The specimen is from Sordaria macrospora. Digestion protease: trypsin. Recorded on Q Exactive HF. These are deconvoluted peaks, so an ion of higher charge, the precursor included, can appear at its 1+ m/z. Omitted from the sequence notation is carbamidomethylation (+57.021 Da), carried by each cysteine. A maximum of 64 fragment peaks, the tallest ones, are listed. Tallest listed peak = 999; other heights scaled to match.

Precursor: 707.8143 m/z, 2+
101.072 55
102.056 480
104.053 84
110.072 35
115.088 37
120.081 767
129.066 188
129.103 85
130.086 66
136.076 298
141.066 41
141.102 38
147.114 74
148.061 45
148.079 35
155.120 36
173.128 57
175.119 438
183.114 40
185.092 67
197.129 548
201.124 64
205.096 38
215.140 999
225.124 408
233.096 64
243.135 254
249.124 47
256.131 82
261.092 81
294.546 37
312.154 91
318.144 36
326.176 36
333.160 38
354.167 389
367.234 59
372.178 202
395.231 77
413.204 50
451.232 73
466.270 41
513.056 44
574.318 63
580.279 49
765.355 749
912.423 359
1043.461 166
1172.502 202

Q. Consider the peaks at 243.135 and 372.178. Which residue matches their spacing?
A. Difference 129.043, in line with glutamate (E) (residue mass 129.043).

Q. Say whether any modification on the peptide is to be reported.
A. None.

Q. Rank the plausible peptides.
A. EIEMFGQEFER, 0.90

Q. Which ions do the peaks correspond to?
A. Q immonium 101.072 | a1 102.056 | M immonium 104.053 | F immonium 120.081 | y1 175.119 | int. FG 205.096 | a2 215.140 | b2-H2O 225.124 | int. EM-CO 233.096 | b2 243.135 | int. EM 261.092 | b3-H2O 354.167 | b3 372.178 | y3 451.232 | y4 580.279 | y6 765.355 | y7 912.423 | y8 1043.461 | y9 1172.502